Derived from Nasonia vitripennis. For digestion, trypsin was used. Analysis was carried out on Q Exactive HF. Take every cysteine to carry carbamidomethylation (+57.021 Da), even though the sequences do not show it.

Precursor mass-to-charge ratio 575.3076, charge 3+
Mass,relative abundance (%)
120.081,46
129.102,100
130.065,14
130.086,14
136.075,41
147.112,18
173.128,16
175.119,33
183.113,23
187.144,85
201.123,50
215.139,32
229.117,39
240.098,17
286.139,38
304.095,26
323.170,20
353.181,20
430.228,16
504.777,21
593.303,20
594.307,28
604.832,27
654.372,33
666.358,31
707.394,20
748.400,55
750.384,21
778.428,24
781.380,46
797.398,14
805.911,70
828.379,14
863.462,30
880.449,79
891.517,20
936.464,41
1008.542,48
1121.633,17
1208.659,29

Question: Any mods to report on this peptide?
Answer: The answer is no.

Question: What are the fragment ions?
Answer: imm(Y) at 136.08, y1 at 175.12, int LT-CO at 187.14, a2 at 201.12, int LT at 215.14, b2 at 229.12, b3 at 286.14, int DGM at 304.10, y8++ at 504.78, y10++ at 604.83, y11++ at 654.37, y5 at 666.36, y13++ at 748.40, y6 at 781.38, y14-NH3++ at 797.40, y14++ at 805.91, y7 at 880.45, y8 at 1008.54, y9 at 1121.63, y10 at 1208.66

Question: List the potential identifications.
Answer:
1) IDGMVSLKVDNLTYR - 99%

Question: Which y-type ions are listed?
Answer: y1, y5, y6, y7, y8, y9, y10, y11, y13 and y14.